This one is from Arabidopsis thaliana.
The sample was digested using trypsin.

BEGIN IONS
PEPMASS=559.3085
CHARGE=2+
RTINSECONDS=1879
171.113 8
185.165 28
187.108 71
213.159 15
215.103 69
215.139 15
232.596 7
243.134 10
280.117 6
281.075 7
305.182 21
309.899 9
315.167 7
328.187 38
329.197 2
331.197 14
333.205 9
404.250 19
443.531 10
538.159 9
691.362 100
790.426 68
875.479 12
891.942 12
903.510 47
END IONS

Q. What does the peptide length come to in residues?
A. Its length is 11 residues.

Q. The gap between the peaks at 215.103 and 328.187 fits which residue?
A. The observed gap, 113.084, agrees with the residue mass of leucine or isoleucine (L/I), 113.084.

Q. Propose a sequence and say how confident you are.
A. DVLVATDVASK
Confidence: firm, 99%
Other contenders: none found

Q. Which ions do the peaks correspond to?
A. 171.113 [VA internal], 185.165 [VL-CO internal], 187.108 [a2], 213.159 [VL internal], 215.103 [b2], 305.182 [y3], 328.187 [b3], 404.250 [y4], 691.362 [y7], 790.426 [y8], 903.510 [y9]

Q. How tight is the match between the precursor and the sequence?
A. The theoretical value, m/z 559.3086, yields a relative error of -0.2 ppm.

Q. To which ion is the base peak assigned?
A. The identity of the m/z 691.362 peak is y7: the last 7 residues (ATDVASK), charge 1+.

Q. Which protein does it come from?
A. Putative DEAD-box ATP-dependent RNA helicase 43 (RH43, Q9SZB4), residues 400 to 410 (other genes whose proteins hold it: 6).

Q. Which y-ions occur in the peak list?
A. y3, y4, y7, y8 and y9.